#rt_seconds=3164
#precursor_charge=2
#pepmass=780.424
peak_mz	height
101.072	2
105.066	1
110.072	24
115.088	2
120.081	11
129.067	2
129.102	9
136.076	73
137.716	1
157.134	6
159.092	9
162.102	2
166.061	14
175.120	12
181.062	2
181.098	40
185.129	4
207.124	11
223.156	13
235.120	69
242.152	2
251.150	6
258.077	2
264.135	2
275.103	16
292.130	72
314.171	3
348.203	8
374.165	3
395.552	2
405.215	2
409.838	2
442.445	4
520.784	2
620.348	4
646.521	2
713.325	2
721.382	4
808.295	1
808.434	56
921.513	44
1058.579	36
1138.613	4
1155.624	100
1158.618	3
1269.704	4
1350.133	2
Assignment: YQIPHISTGQIFR
Reliability: 0.99
Modifications: none; Matched intensity: 82%; Bond coverage: 7 of 12; Source protein: Adenylate kinase (adk, A0A0B7GTS1); Order not fixed by the main ion series: Y1-Q2, S7-T8, G9-F12
Marked peaks: 101.07 = immonium Q; 110.07 = immonium H; 120.08 = immonium F; 136.08 = immonium Y; 175.12 = y1; 207.12 = internal-PH-CO; 223.16 = internal-HI-CO; 235.12 = internal-PH; 242.15 = internal-QI; 251.15 = internal-HI; 264.14 = a2; 275.10 = b2-NH3; 292.13 = b2; 348.20 = internal-IPH; 374.17 = internal-STGQ; 405.22 = b3; 520.78 = y9-H2O++; 620.35 = y5; 808.43 = y7; 921.51 = y8; 1058.58 = y9; 1138.61 = y10-NH3; 1155.62 = y10

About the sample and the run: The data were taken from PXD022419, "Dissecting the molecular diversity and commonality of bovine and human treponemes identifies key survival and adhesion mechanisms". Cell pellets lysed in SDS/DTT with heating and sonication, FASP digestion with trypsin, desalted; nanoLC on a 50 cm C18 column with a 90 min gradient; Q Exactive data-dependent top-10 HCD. Recorded for this sample: material: cell pellet. The digesting enzyme was trypsin. Instrument | Q Exactive.